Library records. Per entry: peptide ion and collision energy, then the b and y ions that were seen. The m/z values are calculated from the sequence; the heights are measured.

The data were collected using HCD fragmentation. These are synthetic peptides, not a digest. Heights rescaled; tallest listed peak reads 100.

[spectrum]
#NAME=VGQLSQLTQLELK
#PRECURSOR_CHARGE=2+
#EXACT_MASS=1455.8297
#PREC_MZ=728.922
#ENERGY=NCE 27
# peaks
x=147.113 y=10.0 (y1),
x=157.097 y=7.0 (b2),
x=260.197 y=19.0 (y2),
x=285.156 y=79.0 (b3),
x=389.239 y=13.0 (y3),
x=398.240 y=18.0 (b4),
x=485.272 y=7.0 (b5),
x=502.324 y=16.0 (y4),
x=586.848 y=2.0 (y10++),
x=613.330 y=8.0 (b6),
x=630.382 y=13.0 (y5),
x=650.877 y=8.0 (y11++),
x=679.388 y=5.0 (y12++),
x=726.414 y=8.0 (b7),
x=731.430 y=44.0 (y6),
x=827.462 y=3.0 (b8),
x=844.514 y=36.0 (y7),
x=955.521 y=10.0 (b9),
x=972.572 y=34.0 (y8),
x=1059.604 y=100.0 (y9),
x=1068.605 y=4.0 (b10),
x=1172.688 y=41.0 (y10),
x=1197.647 y=4.0 (b11),
x=1300.747 y=1.0 (y11),
x=1310.731 y=2.0 (b12),
x=1357.769 y=4.0 (y12)

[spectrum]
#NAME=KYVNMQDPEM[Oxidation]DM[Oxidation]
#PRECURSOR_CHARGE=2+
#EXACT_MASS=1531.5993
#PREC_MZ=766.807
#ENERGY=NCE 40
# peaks
x=166.053 y=100.0 (y1),
x=281.080 y=85.0 (y2),
x=292.166 y=18.0 (b2),
x=391.234 y=51.0 (b3),
x=428.116 y=30.0 (y3),
x=505.277 y=9.0 (b4),
x=636.317 y=16.0 (b5),
x=654.211 y=24.0 (y5),
x=764.376 y=14.0 (b6),
x=879.403 y=49.0 (b7),
x=1105.498 y=5.0 (b9)

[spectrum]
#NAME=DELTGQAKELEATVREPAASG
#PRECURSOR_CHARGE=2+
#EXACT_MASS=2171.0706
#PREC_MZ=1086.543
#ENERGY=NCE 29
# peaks
x=234.108 y=3.0 (y3),
x=245.077 y=74.0 (b2),
x=358.161 y=61.0 (b3),
x=402.198 y=47.0 (y5),
x=459.209 y=51.0 (b4),
x=516.230 y=9.0 (b5),
x=531.241 y=10.0 (y6),
x=644.289 y=31.0 (b6),
x=687.342 y=46.0 (y7),
x=715.326 y=46.0 (b7),
x=729.383 y=11.0 (y14++),
x=764.902 y=12.0 (y15++),
x=786.410 y=29.0 (y8),
x=821.426 y=14.0 (b15++),
x=828.931 y=15.0 (y16++),
x=843.421 y=7.0 (b8),
x=857.442 y=63.0 (y17++),
x=885.947 y=40.0 (b16++),
x=887.458 y=47.0 (y9),
x=907.966 y=100.0 (y18++),
x=934.473 y=8.0 (b17++),
x=958.495 y=95.0 (y10),
x=964.508 y=83.0 (y19++),
x=969.992 y=36.0 (b18++),
x=972.463 y=50.0 (b9),
x=1005.511 y=53.0 (b19++),
x=1029.029 y=74.0 (y20++),
x=1049.027 y=28.0 (b20++),
x=1085.547 y=29.0 (b10),
x=1087.538 y=85.0 (y11),
x=1200.622 y=76.0 (y12),
x=1214.590 y=22.0 (b11),
x=1285.627 y=8.0 (b12),
x=1329.664 y=71.0 (y13),
x=1386.675 y=4.0 (b13),
x=1457.759 y=28.0 (y14),
x=1528.797 y=15.0 (y15)

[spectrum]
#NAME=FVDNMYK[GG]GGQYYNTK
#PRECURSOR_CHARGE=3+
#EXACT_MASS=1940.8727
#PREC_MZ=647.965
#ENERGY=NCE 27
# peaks
x=147.113 y=5.0 (y1),
x=247.144 y=25.0 (b2),
x=248.160 y=12.0 (y2),
x=362.203 y=10.0 (y3),
x=476.214 y=5.0 (b4),
x=525.267 y=16.0 (y4),
x=586.788 y=18.0 (y9++),
x=607.254 y=9.0 (b5),
x=668.320 y=33.0 (y10++),
x=688.330 y=26.0 (y5),
x=733.840 y=14.0 (y11++),
x=790.862 y=13.0 (y12++),
x=816.389 y=9.0 (y6),
x=848.375 y=48.0 (y13++),
x=873.410 y=17.0 (y7),
x=897.909 y=12.0 (y14++),
x=898.391 y=10.0 (b14++),
x=930.432 y=100.0 (y8),
x=1172.569 y=25.0 (y9),
x=1335.633 y=11.0 (y10)

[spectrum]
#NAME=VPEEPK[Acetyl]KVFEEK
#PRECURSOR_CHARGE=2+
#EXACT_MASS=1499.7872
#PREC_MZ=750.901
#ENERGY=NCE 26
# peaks
x=147.113 y=3.0 (y1),
x=197.128 y=5.0 (b2),
x=276.155 y=8.0 (y2),
x=326.171 y=5.0 (b3),
x=405.198 y=2.0 (y3),
x=455.214 y=12.0 (b4),
x=523.798 y=6.0 (y8++),
x=552.266 y=5.0 (y4),
x=588.319 y=6.0 (y9++),
x=651.335 y=3.0 (y5),
x=652.840 y=7.0 (y10++),
x=677.848 y=4.0 (b11++),
x=701.367 y=100.0 (y11++),
x=722.372 y=2.0 (b6),
x=779.430 y=2.0 (y6),
x=850.467 y=2.0 (b7),
x=949.535 y=4.0 (y7),
x=1046.588 y=26.0 (y8),
x=1096.604 y=2.0 (b9),
x=1175.631 y=7.0 (y9),
x=1225.646 y=6.0 (b10),
x=1304.673 y=8.0 (y10),
x=1354.689 y=3.0 (b11),
x=1401.726 y=1.0 (y11)

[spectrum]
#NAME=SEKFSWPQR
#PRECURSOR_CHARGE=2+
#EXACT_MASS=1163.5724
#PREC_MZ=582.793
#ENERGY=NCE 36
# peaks
x=175.119 y=15.0 (y1),
x=217.082 y=8.0 (b2),
x=303.178 y=2.0 (y2),
x=345.177 y=3.0 (b3),
x=400.230 y=40.0 (y3),
x=474.756 y=10.0 (y7++),
x=492.245 y=14.0 (b4),
x=579.277 y=3.0 (b5),
x=586.310 y=20.0 (y4),
x=673.342 y=80.0 (y5),
x=820.410 y=100.0 (y6),
x=948.505 y=21.0 (y7)

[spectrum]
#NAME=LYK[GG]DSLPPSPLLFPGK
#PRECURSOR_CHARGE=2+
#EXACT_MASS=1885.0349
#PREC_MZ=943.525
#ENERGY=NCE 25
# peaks
x=147.113 y=2.0 (y1),
x=301.187 y=26.0 (y3),
x=448.255 y=9.0 (y4),
x=519.293 y=11.0 (b3),
x=558.290 y=16.0 (b9++),
x=561.340 y=2.0 (y5),
x=634.320 y=6.0 (b4),
x=721.352 y=7.0 (b5),
x=771.476 y=5.0 (y7),
x=805.451 y=8.0 (y14++),
x=834.436 y=48.0 (b6),
x=886.983 y=5.0 (y15++),
x=931.488 y=3.0 (b7),
x=955.561 y=6.0 (y9),
x=1052.614 y=100.0 (y10),
x=1115.573 y=3.0 (b9),
x=1165.698 y=5.0 (y11),
x=1252.730 y=6.0 (y12),
x=1367.757 y=9.0 (y13),
x=1438.794 y=3.0 (b12),
x=1585.862 y=8.0 (b13)

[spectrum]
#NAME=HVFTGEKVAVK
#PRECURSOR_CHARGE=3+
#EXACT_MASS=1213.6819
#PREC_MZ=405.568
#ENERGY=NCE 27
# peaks
x=147.113 y=94.0 (y1),
x=159.113 y=5.0 (y3++),
x=208.647 y=3.0 (y4++),
x=237.135 y=78.0 (b2),
x=246.181 y=39.0 (y2),
x=272.694 y=21.0 (y5++),
x=317.218 y=35.0 (y3),
x=337.216 y=4.0 (y6++),
x=365.727 y=8.0 (y7++),
x=384.203 y=22.0 (b3),
x=416.287 y=55.0 (y4),
x=449.743 y=49.0 (b8++),
x=485.261 y=100.0 (b9++),
x=489.785 y=62.0 (y9++),
x=534.795 y=36.0 (b10++),
x=539.319 y=44.0 (y10++),
x=542.272 y=30.0 (b5),
x=671.315 y=74.0 (b6),
x=673.424 y=10.0 (y6),
x=730.446 y=23.0 (y7),
x=799.410 y=22.0 (b7),
x=831.493 y=22.0 (y8),
x=898.478 y=7.0 (b8),
x=969.515 y=6.0 (b9),
x=978.562 y=5.0 (y9)

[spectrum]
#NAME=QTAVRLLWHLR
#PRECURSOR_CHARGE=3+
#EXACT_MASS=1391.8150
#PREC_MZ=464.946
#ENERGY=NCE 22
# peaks
x=425.262 y=25.0 (y3),
x=582.362 y=100.0 (y9++),
x=611.341 y=25.0 (y4),
x=632.885 y=50.0 (y10++)

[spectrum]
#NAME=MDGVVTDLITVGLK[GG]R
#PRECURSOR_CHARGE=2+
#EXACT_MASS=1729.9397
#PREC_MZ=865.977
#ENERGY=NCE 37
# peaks
x=175.119 y=22.0 (y1),
x=247.075 y=33.0 (b2),
x=304.096 y=90.0 (b3),
x=403.165 y=31.0 (b4),
x=417.257 y=6.0 (y2),
x=502.233 y=4.0 (b5),
x=530.341 y=5.0 (y3),
x=587.362 y=46.0 (y4),
x=686.431 y=25.0 (y5),
x=718.308 y=3.0 (b7),
x=787.478 y=83.0 (y6),
x=831.392 y=2.0 (b8),
x=900.562 y=59.0 (y7),
x=1013.647 y=55.0 (y8),
x=1128.674 y=45.0 (y9),
x=1229.721 y=100.0 (y10),
x=1328.790 y=62.0 (y11),
x=1484.880 y=3.0 (y13)

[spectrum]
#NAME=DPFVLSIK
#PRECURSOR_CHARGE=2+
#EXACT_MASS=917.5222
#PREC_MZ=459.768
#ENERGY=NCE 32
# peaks
x=147.113 y=37.0 (y1),
x=213.087 y=33.0 (b2),
x=260.197 y=20.0 (y2),
x=347.229 y=46.0 (y3),
x=353.729 y=1.0 (y6++),
x=360.155 y=34.0 (b3),
x=402.255 y=54.0 (y7++),
x=459.224 y=9.0 (b4),
x=460.313 y=84.0 (y4),
x=559.381 y=83.0 (y5),
x=572.308 y=3.0 (b5),
x=706.450 y=100.0 (y6),
x=803.503 y=6.0 (y7)

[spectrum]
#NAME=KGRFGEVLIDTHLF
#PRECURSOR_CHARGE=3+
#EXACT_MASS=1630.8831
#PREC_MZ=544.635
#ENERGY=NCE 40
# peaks
x=166.086 y=25.0 (y1),
x=279.170 y=17.0 (y2),
x=338.182 y=31.0 (b6++),
x=387.716 y=34.0 (b7++),
x=416.229 y=29.0 (y3),
x=444.259 y=41.0 (b8++),
x=500.801 y=8.0 (b9++),
x=517.277 y=24.0 (y4),
x=546.315 y=10.0 (b5),
x=558.314 y=28.0 (b10++),
x=608.838 y=6.0 (b11++),
x=632.304 y=27.0 (y5),
x=675.357 y=100.0 (b6),
x=677.367 y=6.0 (b12++),
x=745.388 y=17.0 (y6),
x=774.426 y=49.0 (b7),
x=858.472 y=7.0 (y7),
x=887.510 y=35.0 (b8),
x=1000.594 y=4.0 (b9),
x=1115.621 y=11.0 (b10),
x=1216.668 y=5.0 (b11)

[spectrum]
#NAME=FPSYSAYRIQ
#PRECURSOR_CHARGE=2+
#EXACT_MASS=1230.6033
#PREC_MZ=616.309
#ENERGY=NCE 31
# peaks
x=147.076 y=8.0 (y1),
x=245.128 y=30.0 (b2),
x=260.160 y=4.0 (y2),
x=332.160 y=20.0 (b3),
x=416.262 y=7.0 (y3),
x=450.732 y=3.0 (y7++),
x=486.732 y=2.0 (b8++),
x=495.224 y=4.0 (b4),
x=542.775 y=100.0 (y9++),
x=543.274 y=47.0 (b9++),
x=579.325 y=21.0 (y4),
x=582.256 y=3.0 (b5),
x=650.362 y=26.0 (y5),
x=737.394 y=73.0 (y6),
x=900.457 y=38.0 (y7),
x=987.489 y=81.0 (y8),
x=1084.542 y=14.0 (y9),
x=1085.542 y=7.0 (b9)